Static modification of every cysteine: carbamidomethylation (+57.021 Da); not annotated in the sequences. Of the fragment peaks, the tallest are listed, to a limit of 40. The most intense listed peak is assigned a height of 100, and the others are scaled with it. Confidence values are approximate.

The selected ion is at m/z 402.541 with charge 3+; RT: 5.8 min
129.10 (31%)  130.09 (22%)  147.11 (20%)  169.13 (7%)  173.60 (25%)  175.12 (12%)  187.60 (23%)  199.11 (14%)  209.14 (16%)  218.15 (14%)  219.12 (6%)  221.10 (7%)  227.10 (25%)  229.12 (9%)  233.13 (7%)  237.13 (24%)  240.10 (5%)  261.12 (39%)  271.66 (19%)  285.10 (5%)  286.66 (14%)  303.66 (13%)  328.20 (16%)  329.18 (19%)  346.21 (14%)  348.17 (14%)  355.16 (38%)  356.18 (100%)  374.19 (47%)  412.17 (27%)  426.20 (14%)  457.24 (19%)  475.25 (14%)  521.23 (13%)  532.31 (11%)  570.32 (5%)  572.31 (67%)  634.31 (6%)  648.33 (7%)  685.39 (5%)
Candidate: HVHM[+15.9949]LPEQAK [secure]
Modified residues: oxidation on M4
Theoretical neutral mass: 1204.6023 Da
Matched intensity: 76%
Fragment matches: 129.10 is y1-H2O, 130.09 is y1-NH3, 147.11 is y1, 187.60 is b3++, 199.11 is int PE-CO, 209.14 is a2, 218.15 is y2, 219.12 is b2-H2O, 227.10 is int PE, 237.13 is b2, 261.12 is b4++, 286.66 is y5++, 328.20 is y3-H2O, 329.18 is y3-NH3, 346.21 is y3, 355.16 is int PEQ, 356.18 is b3-H2O, 374.19 is b3, 426.20 is int PEQA, 475.25 is y4, 521.23 is b4, 570.32 is b5-CH4SO, 572.31 is y5, 634.31 is b5, 685.39 is y6

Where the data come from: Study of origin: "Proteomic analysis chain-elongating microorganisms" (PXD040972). Conditions of this sample: organism: Clostridium kluyveri-dominated enrichment culture; material: cell pellet; medium: mineral medium. Proteins were digested with trypsin. Measured on Q Exactive (HCD).